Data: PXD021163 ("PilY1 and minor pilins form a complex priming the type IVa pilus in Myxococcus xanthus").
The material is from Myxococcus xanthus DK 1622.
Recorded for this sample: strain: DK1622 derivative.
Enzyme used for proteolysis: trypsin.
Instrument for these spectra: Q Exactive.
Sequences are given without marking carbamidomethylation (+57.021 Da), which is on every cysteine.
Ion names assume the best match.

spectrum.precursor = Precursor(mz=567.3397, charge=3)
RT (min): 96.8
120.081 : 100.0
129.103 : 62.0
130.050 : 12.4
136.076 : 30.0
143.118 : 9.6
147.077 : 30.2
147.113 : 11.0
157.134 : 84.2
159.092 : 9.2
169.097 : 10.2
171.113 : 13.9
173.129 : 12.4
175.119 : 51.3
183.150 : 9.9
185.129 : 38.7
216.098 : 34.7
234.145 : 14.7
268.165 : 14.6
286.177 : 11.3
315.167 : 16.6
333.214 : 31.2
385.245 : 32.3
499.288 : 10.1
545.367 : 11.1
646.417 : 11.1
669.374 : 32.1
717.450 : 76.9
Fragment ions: y1-H2O = 129.103; IG-CO internal = 143.118; y1 = 147.113; a2 = 157.134; IG internal = 171.113; b2 = 185.129; TN internal = 216.098; y2 = 234.145; b3-H2O = 268.165; b3 = 286.177; TNV internal = 315.167; y3 = 333.214; VATL internal = 385.245; b5 = 499.288; y5 = 545.367; y6 = 646.417; y7 = 717.450
Rank 1: AITNVIGNTVATLVVSK
Est. probability: 90%
Modifications: none
Molecular formula: C75H134N20O24
Theoretical neutral mass: 1698.9880 Da
Error: +5.5 ppm
Explained intensity: 62%
Bond coverage: 9 of 16
Source protein: Sodium:dicarboxylate symporter family protein (MXAN_2970, Q1D844)
Residues: 385-401
Precursor neutral mass: 1698.997 Da